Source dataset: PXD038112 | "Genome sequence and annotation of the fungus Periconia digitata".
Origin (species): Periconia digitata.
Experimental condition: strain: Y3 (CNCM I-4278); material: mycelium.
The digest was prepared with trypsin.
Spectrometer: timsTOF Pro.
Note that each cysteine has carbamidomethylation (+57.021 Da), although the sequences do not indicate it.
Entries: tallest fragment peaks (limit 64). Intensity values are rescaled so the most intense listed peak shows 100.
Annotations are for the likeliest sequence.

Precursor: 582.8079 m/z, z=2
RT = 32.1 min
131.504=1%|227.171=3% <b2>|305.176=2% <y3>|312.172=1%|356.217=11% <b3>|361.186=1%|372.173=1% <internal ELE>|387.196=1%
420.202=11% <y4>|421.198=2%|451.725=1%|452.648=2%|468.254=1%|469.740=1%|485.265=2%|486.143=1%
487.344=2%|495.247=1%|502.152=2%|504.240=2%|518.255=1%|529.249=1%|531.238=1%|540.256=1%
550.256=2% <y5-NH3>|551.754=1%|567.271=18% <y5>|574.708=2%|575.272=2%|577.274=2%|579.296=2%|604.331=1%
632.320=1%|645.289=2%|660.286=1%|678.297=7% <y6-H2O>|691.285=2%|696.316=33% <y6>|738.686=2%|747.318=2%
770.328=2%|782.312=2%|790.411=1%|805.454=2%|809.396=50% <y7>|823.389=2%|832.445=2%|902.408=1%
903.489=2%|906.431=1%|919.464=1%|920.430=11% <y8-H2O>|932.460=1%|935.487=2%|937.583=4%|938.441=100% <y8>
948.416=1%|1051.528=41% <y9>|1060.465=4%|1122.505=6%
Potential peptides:
#1 ILELEFN(+0.98)GTK: 98%
Precursor error: -5.3 ppm
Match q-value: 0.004
Residues whose order the peaks leave open: G8-K10